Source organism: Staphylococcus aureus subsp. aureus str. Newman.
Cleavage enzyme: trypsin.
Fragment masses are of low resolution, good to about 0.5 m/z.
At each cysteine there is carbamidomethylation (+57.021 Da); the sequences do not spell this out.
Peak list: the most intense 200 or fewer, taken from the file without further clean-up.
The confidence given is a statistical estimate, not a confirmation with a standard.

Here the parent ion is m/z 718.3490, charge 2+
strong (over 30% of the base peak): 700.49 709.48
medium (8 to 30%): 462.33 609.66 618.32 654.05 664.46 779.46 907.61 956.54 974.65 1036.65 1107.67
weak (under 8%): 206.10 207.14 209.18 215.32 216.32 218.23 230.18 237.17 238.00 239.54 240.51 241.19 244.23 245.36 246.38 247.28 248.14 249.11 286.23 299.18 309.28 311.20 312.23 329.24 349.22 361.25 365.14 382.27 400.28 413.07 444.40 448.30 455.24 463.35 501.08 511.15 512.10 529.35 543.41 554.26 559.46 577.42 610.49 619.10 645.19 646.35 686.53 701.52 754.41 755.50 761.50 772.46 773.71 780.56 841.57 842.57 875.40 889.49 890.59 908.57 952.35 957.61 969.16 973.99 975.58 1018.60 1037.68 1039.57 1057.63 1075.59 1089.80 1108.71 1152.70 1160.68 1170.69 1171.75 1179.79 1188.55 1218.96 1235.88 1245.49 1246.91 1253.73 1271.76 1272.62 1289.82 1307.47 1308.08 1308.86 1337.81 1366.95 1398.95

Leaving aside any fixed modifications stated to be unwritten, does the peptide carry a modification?
No, none.

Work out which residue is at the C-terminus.
Residue: lysine (K).

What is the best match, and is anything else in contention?
EAQAEKDSDTLTK (very high, 99%)

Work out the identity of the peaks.
y2 248.14 | y3 361.25 | y4 462.33 | y6 664.46 | y7 779.46 | y8 907.61 | y9 1036.65 | y10 1107.67 | y11^2 618.32 | y12^2 654.05 | b5 529.35 | b7 772.46 | b9 974.65 | b10 1075.59 | b11 1188.55 | y4-H2O 444.40 | y7-H2O 761.50 | y9-H2O 1018.60 | y11-H2O^2 609.66 | b3-H2O 311.20 | b4-H2O 382.27 | b7-H2O 754.41 | b9-H2O 956.54 | b10-H2O 1057.63 | b11-H2O 1170.69 | b12-H2O 1271.76 | p-H2O^2 709.48 | y4 M+1 463.35 | y7 M+1 780.56 | y8 M+1 908.57 | b9 M+1 975.58 | y9 M+1 1037.68 | y10 M+1 1108.71 | b11-H2O M+1 1171.75 | b12-H2O M+1 1272.62

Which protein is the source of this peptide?
Uncharacterized protein (NWMN_1631, A0A0H3KH29), residues 291 to 303.

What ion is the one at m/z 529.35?
At m/z 529.35: b5, corresponding to the first 5 residues (EAQAE), charge 1+.

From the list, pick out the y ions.
y2, y3, y4, y6, y7, y8, y9, y10, y11 and y12.